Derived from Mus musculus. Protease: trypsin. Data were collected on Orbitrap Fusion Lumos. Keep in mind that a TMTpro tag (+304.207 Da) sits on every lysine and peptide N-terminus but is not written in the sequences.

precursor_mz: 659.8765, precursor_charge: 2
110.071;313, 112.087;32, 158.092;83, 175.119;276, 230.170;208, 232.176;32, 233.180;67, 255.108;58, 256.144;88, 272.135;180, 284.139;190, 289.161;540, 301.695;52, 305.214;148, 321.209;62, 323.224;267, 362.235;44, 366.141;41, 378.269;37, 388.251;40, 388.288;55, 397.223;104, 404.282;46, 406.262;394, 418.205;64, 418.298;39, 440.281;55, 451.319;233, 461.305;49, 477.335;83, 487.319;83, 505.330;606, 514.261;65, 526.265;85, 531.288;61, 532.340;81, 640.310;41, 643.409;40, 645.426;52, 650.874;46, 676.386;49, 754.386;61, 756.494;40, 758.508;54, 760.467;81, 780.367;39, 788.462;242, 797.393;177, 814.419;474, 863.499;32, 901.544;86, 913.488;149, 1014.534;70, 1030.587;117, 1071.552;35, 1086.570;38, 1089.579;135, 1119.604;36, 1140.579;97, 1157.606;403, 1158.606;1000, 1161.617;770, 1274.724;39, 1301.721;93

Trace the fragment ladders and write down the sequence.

Precursor m/z = 659.8765, charge = 2+, neutral mass = 1317.738 Da.

y ions read from the C-terminal end; the starting point is water plus a proton (19.018):
y1 175.119: +156.101 = R
y2 289.161: +114.042 = N
y3 418.205: +129.044 = E
y4 531.288: +113.083 = L/I
y6 814.419: +283.131 = a gap that may be P + W (this step gives no order)
y7 913.488: +99.069 = V
From the final y ion to the whole peptide (MH+): 405.26 = T with the terminal +304.21

Reading from the N-terminal end, the b series starts at a proton (1.007):
b1 406.262: +405.255 = T with the terminal +304.21
b2 505.330: +99.068 = V
b4 788.462: +283.132 = a gap that may be P + W (this step gives no order)
b5 901.544: +113.082 = L/I
b6 1030.587: +129.043 = E
The gap from the last b ion to the whole peptide (MH+, less water) is 270.15, which corresponds to a gap that may be N + R (this step gives no order)

What the steps support is TV(283.132 Da)LENR; they leave the rest open. Mass does not tell L from I, so L stands for either.

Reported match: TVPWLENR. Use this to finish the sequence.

283.132 Da is PW, whose residues add up to 283.132.
Its calculated mass is 1317.737 Da, and the precursor gives 1317.738.

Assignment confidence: almost certain
Fragment assignments: 505.330 = b2+, 289.161 = y2+, 814.419 = y6+, 406.262 = b1+, 175.119 = y1+, 788.462 = b4+, 284.139 = int(PW), 272.135 = y2-NH3+, 797.393 = y6-NH3+, 913.488 = y7+, 305.214 = tag ion, 1030.587 = b6+, 397.223 = int(PWL), 256.144 = int(PW-CO), 901.544 = b5+, 526.265 = int(PWLE), 158.092 = y1-NH3+, 487.319 = b2-H2O+, 477.335 = a2+, 760.467 = a4+, 514.261 = y4-NH3+, 418.205 = y3+, 531.288 = y4+, 650.874 = p-H2O++, 640.310 = int(PWLEN), 378.269 = a1+, 112.087 = R-NH3 immonium